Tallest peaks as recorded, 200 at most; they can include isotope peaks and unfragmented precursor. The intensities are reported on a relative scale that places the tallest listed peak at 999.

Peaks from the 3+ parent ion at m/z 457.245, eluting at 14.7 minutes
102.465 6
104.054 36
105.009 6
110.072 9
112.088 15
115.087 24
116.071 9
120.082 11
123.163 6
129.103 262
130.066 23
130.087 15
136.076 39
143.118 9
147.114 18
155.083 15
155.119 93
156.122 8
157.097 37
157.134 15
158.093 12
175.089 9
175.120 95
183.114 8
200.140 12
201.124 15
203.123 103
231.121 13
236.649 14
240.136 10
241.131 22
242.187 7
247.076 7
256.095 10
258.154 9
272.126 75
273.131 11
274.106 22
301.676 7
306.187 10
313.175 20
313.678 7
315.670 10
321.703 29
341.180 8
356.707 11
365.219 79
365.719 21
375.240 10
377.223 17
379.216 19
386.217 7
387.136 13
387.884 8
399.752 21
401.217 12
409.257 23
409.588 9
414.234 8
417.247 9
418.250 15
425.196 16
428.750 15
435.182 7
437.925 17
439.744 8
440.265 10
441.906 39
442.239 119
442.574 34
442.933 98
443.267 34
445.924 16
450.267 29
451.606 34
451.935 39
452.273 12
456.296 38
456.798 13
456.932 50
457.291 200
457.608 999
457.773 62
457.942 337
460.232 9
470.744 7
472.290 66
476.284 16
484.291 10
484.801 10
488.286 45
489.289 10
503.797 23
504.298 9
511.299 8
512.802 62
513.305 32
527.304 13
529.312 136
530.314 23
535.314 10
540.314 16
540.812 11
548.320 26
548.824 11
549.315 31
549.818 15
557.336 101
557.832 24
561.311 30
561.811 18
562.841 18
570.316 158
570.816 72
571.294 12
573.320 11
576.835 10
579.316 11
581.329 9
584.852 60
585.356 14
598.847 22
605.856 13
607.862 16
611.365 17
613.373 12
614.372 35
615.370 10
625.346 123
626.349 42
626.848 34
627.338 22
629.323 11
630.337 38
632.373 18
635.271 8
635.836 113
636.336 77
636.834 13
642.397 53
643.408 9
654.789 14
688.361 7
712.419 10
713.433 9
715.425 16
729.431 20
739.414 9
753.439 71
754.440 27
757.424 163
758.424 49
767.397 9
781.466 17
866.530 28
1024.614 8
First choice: VMDGTIKHALER
Estimated probability: 0.90
Chemical formula: C58H100N18O18S
Explained intensity: 22%
Bonds covered: 10 of 11
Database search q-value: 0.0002
Protein: ATP synthase subunit delta (atpH, A0A8S0W6C7)
Protein positions: 160-171
Observed mass: 1368.713 Da
Order not fixed by the main ion series: L10-E11
Explained peaks:
175.120  y1+
417.247  y3+
488.286  y4+
625.346  y5+
313.175  y5++
753.439  y6+
377.223  y6++
866.530  y7+
484.291  y8++
512.802  y9++
570.316  y10++
635.836  y11++
231.121  b2+
158.093  y1-NH3+
503.797  y9-H2O++
561.311  y10-H2O++
203.123  a2+
256.095  int(DGT-H2O)
274.106  int(DGT)
104.054  Imm-M
110.072  Imm-H
112.088  Imm-R-NH3
313.678  y5++ 13C
489.289  y4+ 13C
504.298  y9-H2O++ 13C
513.305  y9++ 13C
561.811  y10-H2O++ 13C
570.816  y10++ 13C
626.349  y5+ 13C
636.336  y11++ 13C
636.834  y11++ 13C2
754.440  y6+ 13C

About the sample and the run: Species: Acididesulfobacillus acetoxydans. Sample details: strain: DSM 29876; material: cells; medium: anoxic basal medium with glycerol and yeast extract; time: mid-exponential phase; treatment: sulfate as electron acceptor (20 mM sulfate). The peptides come from proteins digested with trypsin. Spectra from Orbitrap Exploris 480, fragmentation method HCD.